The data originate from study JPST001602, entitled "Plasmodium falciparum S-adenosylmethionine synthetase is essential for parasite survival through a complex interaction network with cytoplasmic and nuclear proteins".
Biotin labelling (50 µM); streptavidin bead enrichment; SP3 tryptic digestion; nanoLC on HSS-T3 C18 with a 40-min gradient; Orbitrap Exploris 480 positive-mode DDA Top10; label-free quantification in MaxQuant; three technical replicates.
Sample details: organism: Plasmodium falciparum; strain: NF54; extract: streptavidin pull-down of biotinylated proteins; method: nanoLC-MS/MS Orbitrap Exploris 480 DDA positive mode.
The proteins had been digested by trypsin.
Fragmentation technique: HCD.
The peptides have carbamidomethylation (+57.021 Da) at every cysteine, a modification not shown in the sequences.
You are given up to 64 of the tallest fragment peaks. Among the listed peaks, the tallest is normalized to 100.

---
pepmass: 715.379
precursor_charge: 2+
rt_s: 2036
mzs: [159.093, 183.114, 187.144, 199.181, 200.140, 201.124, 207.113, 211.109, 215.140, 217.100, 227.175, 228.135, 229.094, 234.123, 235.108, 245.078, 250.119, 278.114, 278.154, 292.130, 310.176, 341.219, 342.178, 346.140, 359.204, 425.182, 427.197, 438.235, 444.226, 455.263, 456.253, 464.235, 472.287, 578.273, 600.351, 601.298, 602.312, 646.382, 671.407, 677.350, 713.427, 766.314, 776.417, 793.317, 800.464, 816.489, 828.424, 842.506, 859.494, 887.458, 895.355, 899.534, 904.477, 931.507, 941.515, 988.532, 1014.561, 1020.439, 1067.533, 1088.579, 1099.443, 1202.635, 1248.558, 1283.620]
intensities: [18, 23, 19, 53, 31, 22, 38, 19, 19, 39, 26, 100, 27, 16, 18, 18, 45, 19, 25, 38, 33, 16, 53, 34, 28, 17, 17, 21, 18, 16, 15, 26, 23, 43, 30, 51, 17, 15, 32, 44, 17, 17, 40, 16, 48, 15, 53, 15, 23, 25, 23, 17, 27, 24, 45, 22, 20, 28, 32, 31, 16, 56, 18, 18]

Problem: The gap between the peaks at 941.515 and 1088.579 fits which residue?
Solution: Taking the difference yields 147.064, in agreement with phenylalanine (F), residue mass 147.068.

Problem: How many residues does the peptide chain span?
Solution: Residues: 11.

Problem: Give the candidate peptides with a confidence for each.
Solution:
1. INNFLNIYQYK (confidence 99%)

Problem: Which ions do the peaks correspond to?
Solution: 200.140 = a2; 211.109 = b2-17; 228.135 = b2; 310.176 = y2; 341.219 = int(LNI); 342.178 = b3; 438.235 = y3; 601.298 = y4; 828.424 = y6; 941.515 = y7; 1088.579 = y8
Likely co-fragmented peptide: DAPDHQELNLDVSLQLPSR [z=3] - 359.204 = y3; 472.287 = y4; 600.351 = y5; 713.427 = y6; 793.317 = b7; 800.464 = y7; 899.534 = y8; 1014.561 = y9; 1020.439 = b9; 1248.558 = b11